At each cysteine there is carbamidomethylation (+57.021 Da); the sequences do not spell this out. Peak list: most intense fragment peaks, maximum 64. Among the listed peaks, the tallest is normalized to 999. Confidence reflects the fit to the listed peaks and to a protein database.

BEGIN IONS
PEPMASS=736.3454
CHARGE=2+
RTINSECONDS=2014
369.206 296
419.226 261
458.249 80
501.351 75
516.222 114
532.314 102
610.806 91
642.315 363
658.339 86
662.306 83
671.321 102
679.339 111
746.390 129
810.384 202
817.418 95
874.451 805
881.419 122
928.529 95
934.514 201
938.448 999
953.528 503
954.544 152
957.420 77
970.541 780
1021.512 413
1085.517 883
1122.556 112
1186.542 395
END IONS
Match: MGPTFGAMM[+15.9949]ISGQK
Estimated confidence: likely
Lower-ranked matches: MGPTFGAM[+15.9949]MISGQK (long shot)
Measured neutral mass: 1470.676 Da
Peak identities (best match): 419.226 is y4 | 516.222 is b5-H2O | 532.314 is y5 | 642.315 is y12^2+ | 662.306 is b7 | 679.339 is y6 | 746.390 is y7-CH4SO | 810.384 is y7 | 874.451 is y9-CH4SO | 881.419 is y8 | 938.448 is y9 | 1021.512 is y10-CH4SO | 1085.517 is y10 | 1186.542 is y11

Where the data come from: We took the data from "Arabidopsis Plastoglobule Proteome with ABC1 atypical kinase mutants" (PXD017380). Source species: Arabidopsis thaliana. Conditions of this sample: strain: Col-0; time: 2.5 weeks growth; medium: soil, 16 hour photoperiod. Proteins were proteolysed with trypsin. These spectra were measured on Q Exactive.